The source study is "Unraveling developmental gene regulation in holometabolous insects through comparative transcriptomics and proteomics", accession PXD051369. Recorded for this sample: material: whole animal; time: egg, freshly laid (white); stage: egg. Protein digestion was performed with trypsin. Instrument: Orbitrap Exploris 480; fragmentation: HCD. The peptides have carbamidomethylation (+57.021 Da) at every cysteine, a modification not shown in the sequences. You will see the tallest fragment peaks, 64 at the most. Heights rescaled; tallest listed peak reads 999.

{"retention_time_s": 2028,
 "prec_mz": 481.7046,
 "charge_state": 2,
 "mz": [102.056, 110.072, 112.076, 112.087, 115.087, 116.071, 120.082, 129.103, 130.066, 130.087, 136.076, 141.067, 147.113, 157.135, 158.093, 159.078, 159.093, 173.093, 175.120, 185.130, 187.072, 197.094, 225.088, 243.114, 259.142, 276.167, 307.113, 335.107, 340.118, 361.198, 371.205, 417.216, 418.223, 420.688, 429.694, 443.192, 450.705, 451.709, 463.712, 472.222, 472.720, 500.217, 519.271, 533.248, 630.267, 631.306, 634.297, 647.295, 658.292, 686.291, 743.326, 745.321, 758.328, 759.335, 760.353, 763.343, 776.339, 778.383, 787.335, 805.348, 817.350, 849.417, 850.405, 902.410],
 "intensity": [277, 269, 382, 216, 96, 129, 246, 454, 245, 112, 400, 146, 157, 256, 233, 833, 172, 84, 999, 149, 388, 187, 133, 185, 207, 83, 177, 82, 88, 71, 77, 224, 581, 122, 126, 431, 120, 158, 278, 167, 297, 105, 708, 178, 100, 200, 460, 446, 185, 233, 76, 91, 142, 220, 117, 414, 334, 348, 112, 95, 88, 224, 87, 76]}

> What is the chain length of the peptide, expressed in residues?
A total of 8 residues.

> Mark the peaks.
y(1) (175.12), y(2) (361.20), y(3) (418.22), y(4) (533.25), y(5) (647.30), y(6) (776.34), b(2) (187.07), y(1)-NH3 (158.09), y(5)-NH3 (630.27), y(6)-H2O (758.33), a(2) (159.08), Imm-E (102.06), Imm-R-NH3 (112.09), Imm-W (159.09)

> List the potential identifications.
DAENDGWR (0.99)

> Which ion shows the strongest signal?
At m/z 175.120: y(1), corresponding to the last residue (R), charge 1+.

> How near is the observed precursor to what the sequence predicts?
Referenced to the computed m/z of 481.7018, the error is +5.9 ppm.

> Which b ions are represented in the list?
b2.